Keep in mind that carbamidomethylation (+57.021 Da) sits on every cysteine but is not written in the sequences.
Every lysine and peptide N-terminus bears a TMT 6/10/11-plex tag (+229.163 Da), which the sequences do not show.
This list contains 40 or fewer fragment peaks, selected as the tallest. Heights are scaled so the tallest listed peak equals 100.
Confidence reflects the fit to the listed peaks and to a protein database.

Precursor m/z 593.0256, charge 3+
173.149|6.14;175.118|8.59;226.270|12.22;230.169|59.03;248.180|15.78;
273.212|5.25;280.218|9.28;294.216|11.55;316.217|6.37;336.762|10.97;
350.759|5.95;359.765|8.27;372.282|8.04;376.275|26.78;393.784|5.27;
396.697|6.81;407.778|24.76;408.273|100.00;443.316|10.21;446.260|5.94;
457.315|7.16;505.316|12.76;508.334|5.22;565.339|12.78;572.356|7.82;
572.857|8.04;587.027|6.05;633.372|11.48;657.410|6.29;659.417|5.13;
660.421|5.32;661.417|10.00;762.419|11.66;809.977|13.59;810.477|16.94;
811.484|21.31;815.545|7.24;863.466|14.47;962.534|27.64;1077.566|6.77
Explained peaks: 376.275 y1 | 505.316 y2 | 633.372 y3 | 762.419 y4 | 863.466 y5 | 962.534 y6 | 1077.566 y7 | 294.216 b1++ | 350.759 b2++ | 815.545 b3 | 408.273 b3++ | 508.334 b5++ | 572.857 b6++ | 587.027 precursor-H2O+++ | 230.169 intact tag
Assignment: KLN[Deamidated]VTEQEK
Confidence: 99%
Other contenders: -
Monoisotopic mass: 1776.0602 Da
Share of listed intensity explained: 56%
Bond coverage: 8 of 8
Source protein: Alpha-enolase (ENO1, P06733)
Precursor neutral mass: 1776.055 Da
Residues whose order the peaks leave open: none

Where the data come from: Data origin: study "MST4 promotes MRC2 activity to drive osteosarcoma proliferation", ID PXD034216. Sample species: Homo sapiens. Experimental condition: strain: SaOS-2; material: osteosarcoma cells; tmt mix: MST4 overexpression and empty vector control, three replicates each. The digestion used trypsin. MS/MS on Orbitrap Fusion, fragmentation by HCD.